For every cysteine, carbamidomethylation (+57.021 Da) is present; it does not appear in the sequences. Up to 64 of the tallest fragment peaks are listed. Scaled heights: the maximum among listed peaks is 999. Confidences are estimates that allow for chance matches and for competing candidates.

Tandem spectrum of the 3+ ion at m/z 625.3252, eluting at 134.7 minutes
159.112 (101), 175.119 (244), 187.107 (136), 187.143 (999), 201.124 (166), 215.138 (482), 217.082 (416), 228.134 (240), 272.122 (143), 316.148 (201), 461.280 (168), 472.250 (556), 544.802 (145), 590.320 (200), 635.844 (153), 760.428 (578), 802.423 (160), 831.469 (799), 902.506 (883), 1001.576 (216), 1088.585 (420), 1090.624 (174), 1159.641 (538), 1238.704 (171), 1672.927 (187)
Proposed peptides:
  GDVSEVQASVAAGIESAKR - high, 99%
Chemical formula: C77H132N24O30 | Calculated mass: 1872.9541 Da | Precursor error: -0.2 ppm | Share of listed intensity explained: 66% | Cleavages seen: 10 of 18 | Order not fixed by the main ion series: G1-V3, S4-Q7, G13-I14, S16-K18
Peak identities:
159.112 → internal VS-28
175.119 → y1
187.107 → internal VS
217.082 → internal SE
228.134 → internal VQ
272.122 → b3
316.148 → internal VSE
461.280 → y4
544.802 → y11(2+)
590.320 → y5
635.844 → y13-17(2+)
760.428 → y7
831.469 → y8
902.506 → y9
1001.576 → y10
1088.585 → y11
1159.641 → y12

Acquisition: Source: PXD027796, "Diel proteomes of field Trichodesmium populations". Sample conditions: organism: Trichodesmium; material: colonies of mixed morphology; setting: open ocean surface, subtropical Atlantic; extract: SDS protein extract, tryptic digest. The proteins had been digested by trypsin. Source instrument: Q Exactive HF.